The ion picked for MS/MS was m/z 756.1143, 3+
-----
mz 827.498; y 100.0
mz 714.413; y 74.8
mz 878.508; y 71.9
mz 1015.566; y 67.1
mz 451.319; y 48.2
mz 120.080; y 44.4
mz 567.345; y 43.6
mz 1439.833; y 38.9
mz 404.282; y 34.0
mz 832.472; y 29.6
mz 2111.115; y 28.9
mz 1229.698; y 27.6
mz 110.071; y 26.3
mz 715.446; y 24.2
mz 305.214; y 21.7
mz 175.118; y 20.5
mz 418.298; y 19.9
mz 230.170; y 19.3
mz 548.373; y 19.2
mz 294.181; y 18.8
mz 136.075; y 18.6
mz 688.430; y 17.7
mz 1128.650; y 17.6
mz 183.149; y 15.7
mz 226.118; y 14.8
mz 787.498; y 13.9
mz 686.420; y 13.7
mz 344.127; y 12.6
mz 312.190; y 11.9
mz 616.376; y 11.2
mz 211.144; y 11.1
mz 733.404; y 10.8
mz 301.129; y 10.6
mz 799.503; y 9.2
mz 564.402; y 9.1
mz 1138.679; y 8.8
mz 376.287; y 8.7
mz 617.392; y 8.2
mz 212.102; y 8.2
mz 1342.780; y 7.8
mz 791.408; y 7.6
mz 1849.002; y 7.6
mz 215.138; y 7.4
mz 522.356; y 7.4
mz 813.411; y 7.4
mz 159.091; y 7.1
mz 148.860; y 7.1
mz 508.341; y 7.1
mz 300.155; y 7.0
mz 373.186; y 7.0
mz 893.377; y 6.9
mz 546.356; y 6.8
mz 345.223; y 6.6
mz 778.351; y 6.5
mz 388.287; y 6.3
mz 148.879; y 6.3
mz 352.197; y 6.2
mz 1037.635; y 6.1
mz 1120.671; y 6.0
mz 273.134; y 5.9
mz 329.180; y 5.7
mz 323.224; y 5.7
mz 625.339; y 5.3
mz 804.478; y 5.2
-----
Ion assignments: 110.071 is imm. H, 120.080 is imm. F, 136.075 is imm. Y, 175.118 is y1+, 183.149 is internal-LP-CO, 211.144 is internal-LP, 215.138 is internal-IT, 273.134 is internal-HY-CO, 294.181 is internal-PIT-H2O, 301.129 is internal-HY, 305.214 is whole tag, 312.190 is internal-PIT, 329.180 is internal-VTQ, 352.197 is internal-TLH, 376.287 is a1+, 404.282 is b1+, 567.345 is b2+, 616.376 is y5+, 686.420 is a3+, 714.413 is b3+, 715.446 is y6+, 799.503 is a4+, 827.498 is b4+, 878.508 is y7+, 1015.566 is y8+, 1037.635 is b6+, 1120.671 is b7-H2O+, 1128.650 is y9+, 1138.679 is b7+, 1229.698 is y10+, 1342.780 is y11+, 1439.833 is y12+
Top hit: [+304.2071]-VYFLPITLHYVTQVIR
Assignment confidence: 0.99
Mods: a TMTpro tag on the N-terminus; Molecular formula: C104[13C]7H173N23[15N]2O25; Calculated monoisotopic mass: 2265.3210 Da; Intensity explained: 68%; Backbone bonds with an ion: 12 of 15; Species: Mus musculus; Neutral mass: 2265.321 Da

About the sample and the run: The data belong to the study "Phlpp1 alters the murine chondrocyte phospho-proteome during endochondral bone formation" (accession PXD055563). The sample analysed here came from Mus musculus. For digestion, trypsin was used. Mass spectrometer used: Orbitrap Fusion Lumos.